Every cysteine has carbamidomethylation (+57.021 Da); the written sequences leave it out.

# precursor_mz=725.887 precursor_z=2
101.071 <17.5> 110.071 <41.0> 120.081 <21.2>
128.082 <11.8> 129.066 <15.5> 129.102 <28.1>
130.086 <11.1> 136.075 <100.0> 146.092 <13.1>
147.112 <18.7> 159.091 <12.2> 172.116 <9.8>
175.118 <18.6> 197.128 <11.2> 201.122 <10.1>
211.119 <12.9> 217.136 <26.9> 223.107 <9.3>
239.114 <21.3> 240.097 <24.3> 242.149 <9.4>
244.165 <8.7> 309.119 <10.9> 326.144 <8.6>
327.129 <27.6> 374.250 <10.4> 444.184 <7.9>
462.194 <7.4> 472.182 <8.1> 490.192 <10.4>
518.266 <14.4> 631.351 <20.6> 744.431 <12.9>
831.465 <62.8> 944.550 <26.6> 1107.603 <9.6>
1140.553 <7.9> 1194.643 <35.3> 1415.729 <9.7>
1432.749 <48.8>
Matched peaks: 175.118 = y1, 518.266 = y4, 631.351 = y5, 744.431 = y6, 831.465 = y7, 944.550 = y8, 1107.603 = y9, 1194.643 = y10, 239.114 = b2-H2O, 240.097 = b2-NH3, 326.144 = b3-H2O, 327.129 = b3-NH3, 490.192 = b4-NH3, 101.071 = a1, 201.122 = internal LS, 242.149 = internal LQ, 136.075 = immonium Y
Interpretation: QQSYLSLLQNTR
Conf.: very strong
Backbone bonds with an ion: 8 of 11
Source protein: Metacaspase-1 (DASC09_021320, A0AAV5QJS0)
Neutral mass: 1449.759 Da

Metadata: Digestion was done with trypsin. Source instrument: Q Exactive. Where isotope peaks gave a fragment's charge, it was converted to its singly charged m/z.